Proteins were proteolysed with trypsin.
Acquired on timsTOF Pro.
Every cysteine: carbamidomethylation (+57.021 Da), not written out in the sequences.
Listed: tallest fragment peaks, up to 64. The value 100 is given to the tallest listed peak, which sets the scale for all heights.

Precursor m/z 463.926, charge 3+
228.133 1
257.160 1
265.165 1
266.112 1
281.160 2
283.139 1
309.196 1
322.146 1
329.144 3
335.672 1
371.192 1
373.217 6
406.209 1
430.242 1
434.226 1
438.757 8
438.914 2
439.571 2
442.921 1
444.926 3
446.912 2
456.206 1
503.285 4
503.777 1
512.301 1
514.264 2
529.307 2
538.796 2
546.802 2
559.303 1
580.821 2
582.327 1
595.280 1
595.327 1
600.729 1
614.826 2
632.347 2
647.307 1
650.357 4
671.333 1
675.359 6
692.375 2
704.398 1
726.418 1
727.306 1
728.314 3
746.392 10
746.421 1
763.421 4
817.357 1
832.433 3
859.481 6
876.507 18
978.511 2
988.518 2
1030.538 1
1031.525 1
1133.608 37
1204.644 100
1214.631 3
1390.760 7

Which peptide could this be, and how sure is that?
GKAGAEIAYRPTR (secure, 99%)

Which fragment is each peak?
257.160  b3
265.165  y4++
329.144  int. AGAE
371.192  int. GAEI
373.217  y3
430.242  y7-NH3++
438.757  y7++
503.285  y8++
512.301  y4-NH3
514.264  b6
538.796  y9++
675.359  y5-NH3
692.375  y5
746.392  y6-NH3
763.421  y6
859.481  y7-NH3
876.507  y7
988.518  y8-NH3
1133.608  y10
1204.644  y11

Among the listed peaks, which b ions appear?
b3 and b6.

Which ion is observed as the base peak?
What appears at m/z 1204.644 is y11, namely the last 11 residues (AGAEIAYRPTR), charge 1+.

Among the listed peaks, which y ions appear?
y3, y4, y5, y6, y7, y8, y9, y10 and y11.